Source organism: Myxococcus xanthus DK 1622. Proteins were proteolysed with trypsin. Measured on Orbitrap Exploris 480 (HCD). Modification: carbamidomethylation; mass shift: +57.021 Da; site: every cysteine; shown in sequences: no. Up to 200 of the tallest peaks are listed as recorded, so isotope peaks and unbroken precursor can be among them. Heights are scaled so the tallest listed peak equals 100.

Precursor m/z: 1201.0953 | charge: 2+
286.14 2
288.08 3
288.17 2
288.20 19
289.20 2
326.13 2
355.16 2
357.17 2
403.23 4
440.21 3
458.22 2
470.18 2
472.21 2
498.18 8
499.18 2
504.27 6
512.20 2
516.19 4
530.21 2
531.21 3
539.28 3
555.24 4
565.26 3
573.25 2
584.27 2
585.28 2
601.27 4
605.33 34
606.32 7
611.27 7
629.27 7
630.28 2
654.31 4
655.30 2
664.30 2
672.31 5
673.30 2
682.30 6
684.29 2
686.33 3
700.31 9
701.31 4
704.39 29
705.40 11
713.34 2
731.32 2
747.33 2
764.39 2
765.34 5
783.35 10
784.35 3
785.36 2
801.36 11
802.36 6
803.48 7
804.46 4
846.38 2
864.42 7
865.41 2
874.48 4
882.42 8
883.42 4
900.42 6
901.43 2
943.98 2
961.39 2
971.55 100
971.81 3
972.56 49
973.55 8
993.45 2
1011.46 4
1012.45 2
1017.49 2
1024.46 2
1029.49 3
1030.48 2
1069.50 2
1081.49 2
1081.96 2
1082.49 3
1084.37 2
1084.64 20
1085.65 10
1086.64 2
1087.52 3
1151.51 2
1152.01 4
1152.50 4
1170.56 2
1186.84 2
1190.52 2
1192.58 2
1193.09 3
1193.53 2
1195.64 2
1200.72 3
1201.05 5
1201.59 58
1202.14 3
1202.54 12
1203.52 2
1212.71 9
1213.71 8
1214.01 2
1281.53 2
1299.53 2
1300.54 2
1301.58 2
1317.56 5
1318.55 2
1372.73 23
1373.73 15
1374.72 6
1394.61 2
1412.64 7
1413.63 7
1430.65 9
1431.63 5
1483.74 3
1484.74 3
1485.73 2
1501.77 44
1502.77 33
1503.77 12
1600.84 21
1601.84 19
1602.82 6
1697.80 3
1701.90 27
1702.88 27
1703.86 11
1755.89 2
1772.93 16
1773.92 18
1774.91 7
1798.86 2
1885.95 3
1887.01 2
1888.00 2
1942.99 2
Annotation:
m/z 288.20: y2 +LR
m/z 403.23: y3 +D
m/z 504.27: y4 +T
m/z 605.33: y5 +T
m/z 704.39: y6 +V
m/z 803.48: y7 +V
m/z 874.48: y8 +A
m/z 971.55: y9 +P
m/z 1084.64: y10 +L
m/z 1212.71: y11 +Q
m/z 1372.73: y12 +C
m/z 1501.77: y13 +E
m/z 1600.84: y14 +V
m/z 1701.90: y15 +T
m/z 1772.93: y16 +A
m/z 1942.99: y18 +GL
m/z 516.19: b5
m/z 629.27: b6 +L
m/z 700.31: b7 +A
m/z 801.36: b8 +T
m/z 900.42: b9 +V
m/z 1029.49: b10 +E
m/z 1317.56: b12 +CQ
m/z 1430.65: b13 +L
m/z 1697.80: b16 +PAV
m/z 1483.74: y13-18
m/z 1484.74: y13-17
m/z 1755.89: y16-17
m/z 326.13: b3-18
m/z 498.18: b5-18
m/z 611.27: b6-18
m/z 682.30: b7-18
m/z 783.35: b8-18
m/z 882.42: b9-18
m/z 1011.46: b10-18
m/z 1012.45: b10-17
m/z 1299.53: b12-18
m/z 1412.64: b13-18
m/z 1192.58: precursor-17^2+
m/z 288.08: int. DN[+0.9840]G
m/z 289.20: y2 13C
m/z 499.18: b5-18 13C
m/z 606.32: y5 13C
m/z 630.28: b6 13C
m/z 705.40: y6 13C
m/z 784.35: b8-18 13C
m/z 785.36: b8-18 13C2
m/z 802.36: b8 13C
m/z 883.42: b9-18 13C
m/z 901.43: b9 13C
m/z 972.56: y9 13C
m/z 1030.48: b10 13C
m/z 1085.65: y10 13C
m/z 1213.71: y11 13C
m/z 1300.54: b12-18 13C
m/z 1373.73: y12 13C
m/z 1413.63: b13-18 13C
m/z 1502.77: y13 13C
m/z 1503.77: y13 13C2
m/z 1601.84: y14 13C
Best candidate: EVDN[+0.9840]GLATVECQLPAVVTTDLR
How sure: 0.95
Not ruled out: n/a
Theoretical neutral mass: 2400.1843 Da | Mass error: -3.4 ppm | Source protein: Electron transfer flavoprotein subunit beta (etfB, Q1CZW6) | Species: Myxococcus xanthus | Precursor neutral mass: 2400.176 Da